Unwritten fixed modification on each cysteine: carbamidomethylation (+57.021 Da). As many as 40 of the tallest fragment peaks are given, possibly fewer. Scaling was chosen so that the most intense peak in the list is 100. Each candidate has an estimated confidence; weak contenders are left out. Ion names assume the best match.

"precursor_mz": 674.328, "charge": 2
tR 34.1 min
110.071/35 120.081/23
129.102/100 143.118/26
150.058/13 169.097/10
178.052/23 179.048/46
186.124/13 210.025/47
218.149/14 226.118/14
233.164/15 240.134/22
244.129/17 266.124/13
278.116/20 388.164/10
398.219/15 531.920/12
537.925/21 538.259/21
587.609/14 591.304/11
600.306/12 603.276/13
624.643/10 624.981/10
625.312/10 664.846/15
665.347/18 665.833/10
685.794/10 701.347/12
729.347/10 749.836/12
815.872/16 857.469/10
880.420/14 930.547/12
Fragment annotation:
* 179.048 = y1
* 278.116 = y2
* 388.164 = y3-H2O
* 143.118 = a2
First choice: GIGKQGLQCQVC (low)
Precursor neutral mass: 1346.641 Da

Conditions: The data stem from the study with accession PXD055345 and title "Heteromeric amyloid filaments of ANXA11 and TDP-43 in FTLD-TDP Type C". Derived from Homo sapiens. Sample details: material: prefrontal cortex, sarkosyl-insoluble filament extract; clinical group: FTLD-TDP type C; extract: sarkosyl-insoluble, chymotrypsin digest; fraction: 2. enzyme=chymotrypsin. Acquired on Q Exactive Plus with HCD.